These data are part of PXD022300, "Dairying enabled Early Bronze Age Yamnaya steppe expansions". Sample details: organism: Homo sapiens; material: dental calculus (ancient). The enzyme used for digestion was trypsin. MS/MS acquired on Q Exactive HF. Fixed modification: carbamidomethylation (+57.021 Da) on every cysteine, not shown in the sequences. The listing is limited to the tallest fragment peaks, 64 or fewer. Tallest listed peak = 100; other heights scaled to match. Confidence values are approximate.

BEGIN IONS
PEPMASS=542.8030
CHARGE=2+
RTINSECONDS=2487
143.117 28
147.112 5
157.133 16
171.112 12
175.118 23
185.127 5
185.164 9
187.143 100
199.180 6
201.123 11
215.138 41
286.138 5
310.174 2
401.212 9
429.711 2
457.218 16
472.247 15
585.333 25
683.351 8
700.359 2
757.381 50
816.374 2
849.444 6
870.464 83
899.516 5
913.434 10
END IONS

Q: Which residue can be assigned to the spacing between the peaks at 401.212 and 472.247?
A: The distance between the peaks is 71.035, which fits the residue mass of alanine (A), 71.037.

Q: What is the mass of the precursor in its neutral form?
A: Mass (neutral) 1083.591 Da, computed as (m/z − 1.00728) × 2.

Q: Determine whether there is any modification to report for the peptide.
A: No, there is none to report.

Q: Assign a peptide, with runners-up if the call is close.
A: {"TILGDIAPER": "99%"}

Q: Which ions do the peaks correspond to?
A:
mz,ion
187.14,a2
870.46,y8
757.38,y7
215.14,b2
143.12,internal LG-CO
585.33,y5
175.12,y1
157.13,internal IA-CO
472.25,y4
171.11,internal LG
401.21,y3
185.13,internal IA
286.14,internal LGD
700.36,y6

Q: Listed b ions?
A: b2.